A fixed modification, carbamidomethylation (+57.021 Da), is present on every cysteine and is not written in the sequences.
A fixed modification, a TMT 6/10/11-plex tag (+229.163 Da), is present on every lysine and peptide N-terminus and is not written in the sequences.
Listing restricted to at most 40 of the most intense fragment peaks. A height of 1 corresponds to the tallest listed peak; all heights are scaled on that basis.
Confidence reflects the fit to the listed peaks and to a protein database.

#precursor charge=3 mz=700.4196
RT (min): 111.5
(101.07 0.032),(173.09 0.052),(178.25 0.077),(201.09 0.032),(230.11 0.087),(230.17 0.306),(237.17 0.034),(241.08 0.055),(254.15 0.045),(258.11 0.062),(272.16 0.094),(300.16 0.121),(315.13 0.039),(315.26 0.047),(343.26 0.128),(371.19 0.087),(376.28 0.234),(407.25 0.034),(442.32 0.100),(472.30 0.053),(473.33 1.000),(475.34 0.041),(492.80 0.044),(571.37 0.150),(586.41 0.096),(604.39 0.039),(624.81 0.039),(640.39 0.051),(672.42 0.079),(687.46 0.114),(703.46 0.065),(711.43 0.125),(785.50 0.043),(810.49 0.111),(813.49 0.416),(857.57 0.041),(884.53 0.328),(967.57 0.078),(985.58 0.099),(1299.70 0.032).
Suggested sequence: IVEELATQEGLTLPK
Estimated confidence: high
Other candidates: none in contention
PTMs: only the fixed ones; Formula: C89[13C]8H165N19[15N]2O29; Mass error: +3.7 ppm; Share of listed intensity explained: 80%; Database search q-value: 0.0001; Protein: AAA+ ATPase domain-containing protein (Dhaf_3284, B8G2F2); Taxon: Desulfitobacterium hafniense
Peak assignments:
101.07  imm(Q)
173.09  int AT
230.11  int TQ
230.17  whole tag
237.17  y2 2+
254.15  int GLT-H2O
258.11  int QE
272.16  int GLT
300.16  int EGL
315.13  int QEG
315.26  a1
343.26  b1
376.28  y1
442.32  b2
473.33  y2
571.37  b3
586.41  y3
687.46  y4
785.50  a5
813.49  b5
857.57  y6
884.53  b6
967.57  b7-H2O
985.58  b7
1299.70  b10

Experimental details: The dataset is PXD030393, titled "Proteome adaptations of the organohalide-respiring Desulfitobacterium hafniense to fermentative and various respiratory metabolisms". The sample derives from Desulfitobacterium hafniense DCB-2. Sample conditions: strain: DCB-2; material: cells; extract: OFF-Gel peptide fraction; fraction: 01. Protease: trypsin. Instrument used: Orbitrap Fusion Lumos. Fragmentation used: HCD.